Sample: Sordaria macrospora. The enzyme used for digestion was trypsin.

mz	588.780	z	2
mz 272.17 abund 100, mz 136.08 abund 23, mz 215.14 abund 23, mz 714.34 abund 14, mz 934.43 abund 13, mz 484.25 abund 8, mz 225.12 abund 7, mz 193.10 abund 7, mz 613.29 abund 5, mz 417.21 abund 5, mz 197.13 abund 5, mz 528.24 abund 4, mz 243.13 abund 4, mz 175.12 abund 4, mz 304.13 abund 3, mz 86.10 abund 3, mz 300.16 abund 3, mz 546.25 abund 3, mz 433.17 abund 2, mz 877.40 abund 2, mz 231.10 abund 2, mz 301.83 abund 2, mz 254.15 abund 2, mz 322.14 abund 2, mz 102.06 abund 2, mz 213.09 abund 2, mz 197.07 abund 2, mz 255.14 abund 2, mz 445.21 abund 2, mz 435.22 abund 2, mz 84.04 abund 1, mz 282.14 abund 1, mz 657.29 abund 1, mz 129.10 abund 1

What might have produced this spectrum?
ELGYTEPDPR (confidence 99%)

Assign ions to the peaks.
84.04 imm. E-H2O; 86.10 imm. L/I; 102.06 a1; 136.08 imm. Y; 175.12 y1; 213.09 PD internal; 215.14 a2; 225.12 b2-H2O; 231.10 TE internal; 243.13 b2; 255.14 y2-NH3; 272.17 y2; 282.14 b3-H2O; 300.16 b3; 304.13 GYT-H2O internal; 322.14 GYT internal; 435.22 LGYT internal; 445.21 b4-H2O; 484.25 y4; 546.25 b5-H2O; 613.29 y5; 714.34 y6; 877.40 y7; 934.43 y8

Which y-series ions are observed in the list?
y1, y2, y4, y5, y6, y7 and y8.

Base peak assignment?
Identity of m/z 272.17: y2 - the last 2 residues (PR), charge 1+.

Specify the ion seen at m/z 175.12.
You are looking at y1 at m/z 175.12, which corresponds to the last residue (R), charge 1+.

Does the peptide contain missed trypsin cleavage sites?
Missed sites: 0.